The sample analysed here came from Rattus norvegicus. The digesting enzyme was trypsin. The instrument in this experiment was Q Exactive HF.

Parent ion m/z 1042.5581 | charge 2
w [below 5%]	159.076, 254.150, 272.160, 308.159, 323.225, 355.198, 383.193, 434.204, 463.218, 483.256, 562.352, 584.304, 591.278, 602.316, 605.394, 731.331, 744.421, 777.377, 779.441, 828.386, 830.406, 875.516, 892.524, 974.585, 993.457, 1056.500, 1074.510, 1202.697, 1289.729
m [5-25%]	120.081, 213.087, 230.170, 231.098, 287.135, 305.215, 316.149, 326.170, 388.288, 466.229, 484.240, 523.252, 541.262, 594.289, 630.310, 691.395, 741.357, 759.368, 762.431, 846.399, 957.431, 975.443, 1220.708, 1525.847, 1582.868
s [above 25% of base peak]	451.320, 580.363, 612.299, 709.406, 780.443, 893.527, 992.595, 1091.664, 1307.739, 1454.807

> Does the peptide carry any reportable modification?
Yes. To be listed: a TMTpro tag on K17.

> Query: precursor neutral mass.
Applying (m/z − 1.00728) × 2 yields 2083.102 Da.

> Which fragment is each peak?
780.443,y4
893.527,y5
992.595,y6
709.406,y3
451.320,y1
1307.739,y9
580.363,y2
1091.664,y7
1454.807,y10
612.299,b7-18
1220.708,y8
759.368,b8-18
541.262,b6-18
1582.868,y12
213.087,b2-18
484.240,b5-18
305.215,whole tag
691.395,y3-18
120.081,imm F
326.170,b3-18
630.310,b7
975.443,b10-18
846.399,b9-18
231.098,b2
1525.847,y11
287.135,internal GTGA
316.149,internal SEV
762.431,y4-18
1074.510,b11-18
875.516,y5-18
463.218,internal FSEV
159.076,internal GT
383.193,b4-18
562.352,y2-18
1289.729,y9-18
272.160,internal TLG
602.316,a7
777.377,b8
254.150,internal TLG-18
1202.697,y8-18
993.457,b10
974.585,y6-18

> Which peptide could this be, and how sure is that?
1) ETLGTGAFSEVVLAEEK(+304.21)	0.99

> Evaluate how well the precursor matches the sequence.
Expected m/z 1042.5578; deviation +0.3 ppm.